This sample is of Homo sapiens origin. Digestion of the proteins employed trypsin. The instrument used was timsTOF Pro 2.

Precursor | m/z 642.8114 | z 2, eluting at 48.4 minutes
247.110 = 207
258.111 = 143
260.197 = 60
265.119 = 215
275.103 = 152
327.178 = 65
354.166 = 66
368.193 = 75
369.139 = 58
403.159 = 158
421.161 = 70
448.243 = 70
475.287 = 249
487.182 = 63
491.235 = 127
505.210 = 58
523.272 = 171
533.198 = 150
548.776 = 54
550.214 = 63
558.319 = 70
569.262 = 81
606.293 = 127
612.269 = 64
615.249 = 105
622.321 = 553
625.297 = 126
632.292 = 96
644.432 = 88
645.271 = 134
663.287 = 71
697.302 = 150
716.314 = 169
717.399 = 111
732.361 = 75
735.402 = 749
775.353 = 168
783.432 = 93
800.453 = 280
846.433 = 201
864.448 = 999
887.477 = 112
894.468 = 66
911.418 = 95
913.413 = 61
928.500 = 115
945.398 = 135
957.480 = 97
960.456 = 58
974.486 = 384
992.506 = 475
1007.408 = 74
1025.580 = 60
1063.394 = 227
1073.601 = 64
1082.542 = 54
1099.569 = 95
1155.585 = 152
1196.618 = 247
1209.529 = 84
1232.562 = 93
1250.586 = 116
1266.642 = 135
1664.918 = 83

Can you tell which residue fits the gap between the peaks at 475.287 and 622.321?
The interval measures 147.034 and matches methionine (M) with oxidation, residue mass 147.035.

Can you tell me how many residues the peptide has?
Residue count: 10.

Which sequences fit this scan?
EYQELM[Oxidation]NTKL [firm]

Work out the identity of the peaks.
{"260.197": "y2", "265.119": "a2", "275.103": "b2-H2O", "403.159": "b3-H2O", "475.287": "y4", "550.214": "b4", "622.321": "y5", "717.399": "y6-H2O", "735.402": "y6", "800.453": "y7-CH4SO", "846.433": "y7-H2O", "864.448": "y7", "992.506": "y8", "1007.408": "b8-H2O"}

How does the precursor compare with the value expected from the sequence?
The deviation from the calculated m/z of 642.8107 is +1.2 ppm.